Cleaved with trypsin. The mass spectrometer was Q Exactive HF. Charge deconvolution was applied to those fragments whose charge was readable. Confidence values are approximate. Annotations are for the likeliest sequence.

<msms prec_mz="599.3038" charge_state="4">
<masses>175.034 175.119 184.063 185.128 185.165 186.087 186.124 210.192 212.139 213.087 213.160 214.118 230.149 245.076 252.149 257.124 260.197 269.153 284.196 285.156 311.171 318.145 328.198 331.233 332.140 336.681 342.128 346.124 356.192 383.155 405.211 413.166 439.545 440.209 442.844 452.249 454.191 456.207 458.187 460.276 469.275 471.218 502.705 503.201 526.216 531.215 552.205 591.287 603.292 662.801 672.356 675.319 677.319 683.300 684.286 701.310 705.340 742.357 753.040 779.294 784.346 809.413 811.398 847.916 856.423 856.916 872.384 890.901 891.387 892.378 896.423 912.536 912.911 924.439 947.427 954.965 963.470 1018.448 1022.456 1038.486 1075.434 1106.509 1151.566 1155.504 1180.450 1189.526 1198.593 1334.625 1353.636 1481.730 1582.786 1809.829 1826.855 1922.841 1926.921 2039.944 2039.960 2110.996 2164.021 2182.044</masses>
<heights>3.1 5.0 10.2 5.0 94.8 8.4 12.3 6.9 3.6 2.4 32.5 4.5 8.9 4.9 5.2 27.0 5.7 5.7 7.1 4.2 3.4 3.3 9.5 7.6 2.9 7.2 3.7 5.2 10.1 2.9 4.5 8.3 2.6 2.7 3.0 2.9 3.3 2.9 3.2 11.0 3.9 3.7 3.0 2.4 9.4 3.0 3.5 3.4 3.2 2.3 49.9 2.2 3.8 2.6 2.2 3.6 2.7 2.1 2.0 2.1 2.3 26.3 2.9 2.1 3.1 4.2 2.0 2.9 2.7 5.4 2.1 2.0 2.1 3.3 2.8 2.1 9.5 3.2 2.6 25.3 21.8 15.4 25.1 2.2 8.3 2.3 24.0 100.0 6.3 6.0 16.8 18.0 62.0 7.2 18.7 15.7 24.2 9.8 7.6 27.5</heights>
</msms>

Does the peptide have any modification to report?
Yes. Modification entry: oxidation on W11.

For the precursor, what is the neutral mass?
2393.186 Da, calculated as (m/z − 1.00728) × 4.

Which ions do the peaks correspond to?
y2 +LK: 260.20
y3 +A: 331.23
y4 +E: 460.28
y6 +PD: 672.36
y6 2+: 336.68
y7 +H: 809.41
y7 2+: 405.21
y8 +D: 924.44
y9 +N: 1038.49
y10 +I: 1151.57
y11 +W(+15.99): 1353.64
y11 2+: 677.32
y12 +K: 1481.73
y13 +T: 1582.79
y14 2+ +E: 856.42
y15 +D: 1826.86
y16 2+ +V: 963.47
y17 +N: 2039.96
y18 +A: 2111.00
y19 +A: 2182.04
b2 +VI: 213.16
b3 +A: 284.20
b5 +AN: 469.28
y15-NH3: 1809.83
y19-H2O: 2164.02
b5-NH3: 452.25
a2: 185.17
internal IA: 185.13
internal AN: 186.09
internal NV-CO: 186.12
internal TK-H2O: 212.14
internal PD: 213.09
internal NV: 214.12
internal TK: 230.15
internal DE: 245.08
internal AAN: 257.12
internal ANV: 285.16
internal PDE: 342.13
internal DET: 346.12
internal AANV: 356.19
internal PDEA: 413.17
internal NVDE: 458.19

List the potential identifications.
VIAANVDETKW(+15.99)INDHPDEALK - 0.90